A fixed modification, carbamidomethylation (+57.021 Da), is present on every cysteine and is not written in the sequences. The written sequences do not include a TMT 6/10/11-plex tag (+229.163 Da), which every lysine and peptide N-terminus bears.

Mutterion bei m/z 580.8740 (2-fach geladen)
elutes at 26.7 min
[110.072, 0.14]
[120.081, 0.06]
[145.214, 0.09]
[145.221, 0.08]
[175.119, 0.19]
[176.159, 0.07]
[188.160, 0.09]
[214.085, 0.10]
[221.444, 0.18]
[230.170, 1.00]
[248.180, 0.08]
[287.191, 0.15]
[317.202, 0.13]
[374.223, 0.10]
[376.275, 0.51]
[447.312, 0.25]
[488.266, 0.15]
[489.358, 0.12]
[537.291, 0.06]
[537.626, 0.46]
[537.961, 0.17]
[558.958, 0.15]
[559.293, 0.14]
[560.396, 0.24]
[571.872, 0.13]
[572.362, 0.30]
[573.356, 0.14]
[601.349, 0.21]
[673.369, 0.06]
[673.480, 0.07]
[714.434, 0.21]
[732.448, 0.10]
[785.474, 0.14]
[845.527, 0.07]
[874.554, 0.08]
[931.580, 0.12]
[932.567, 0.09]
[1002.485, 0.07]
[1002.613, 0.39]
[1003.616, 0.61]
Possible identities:
1) GSNILAK: 99%
Modified residues: only the fixed ones
Formula: C46[13C]8H95N11[15N]2O14
Explained intensity: 49%
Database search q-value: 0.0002
Protein's organism: Oceanidesulfovibrio marinus
Observed mass: 1159.733 Da
Order not fixed by the main ion series: none
What each peak is:
ion	m/z
intact tag	230.170
b1	287.191
b2	374.223
y1	376.275
y2	447.312
b3	488.266
y3	560.396
prec-18(2+)	571.872
prec-17(2+)	572.362
a4	573.356
b4	601.349
y4	673.480
b5	714.434
b6	785.474
y6	874.554

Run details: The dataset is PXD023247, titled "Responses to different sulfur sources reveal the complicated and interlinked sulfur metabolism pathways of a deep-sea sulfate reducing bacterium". Organism: Oceanidesulfovibrio marinus. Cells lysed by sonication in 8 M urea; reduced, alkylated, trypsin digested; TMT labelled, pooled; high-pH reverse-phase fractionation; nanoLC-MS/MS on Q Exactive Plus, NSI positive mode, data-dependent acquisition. Sample conditions: run type: fraction series; strain: CS1; material: cells. Peptides were generated by digestion with trypsin. Mass spectrometer: Q Exactive Plus. Fragmentation method: HCD.